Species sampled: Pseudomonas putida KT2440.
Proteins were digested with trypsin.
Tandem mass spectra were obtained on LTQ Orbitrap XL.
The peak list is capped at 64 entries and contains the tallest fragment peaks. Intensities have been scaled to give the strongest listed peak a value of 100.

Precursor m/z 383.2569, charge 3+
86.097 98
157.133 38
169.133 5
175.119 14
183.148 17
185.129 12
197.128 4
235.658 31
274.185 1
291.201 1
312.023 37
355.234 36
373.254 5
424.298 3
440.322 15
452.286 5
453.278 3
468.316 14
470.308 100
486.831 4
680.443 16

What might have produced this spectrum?
AILGLPIPVVR
Assignment confidence: 99%

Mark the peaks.
| m/z | ion |
|---|---|
| 86.097 | Imm-L/I |
| 157.133 | a_2 |
| 169.133 | internal-PV-CO |
| 175.119 | y_1 |
| 185.129 | b_2 |
| 197.128 | internal-PV |
| 235.658 | y_4++ |
| 274.185 | y_2 |
| 355.234 | b_4 |
| 373.254 | y_3 |
| 440.322 | a_5 |
| 453.278 | y_4-NH3 |
| 468.316 | b_5 |
| 470.308 | y_4 |
| 680.443 | y_6 |

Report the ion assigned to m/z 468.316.
Ion: b_5. m/z: 468.316. Corresponds to the first 5 residues (AILGL), charge 1+.

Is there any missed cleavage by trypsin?
None.

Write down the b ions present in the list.
b2, b4 and b5.

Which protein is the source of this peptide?
Formate-dependent phosphoribosylglycinamide formyltransferase (purT, Q88MW1), residues 306 to 316.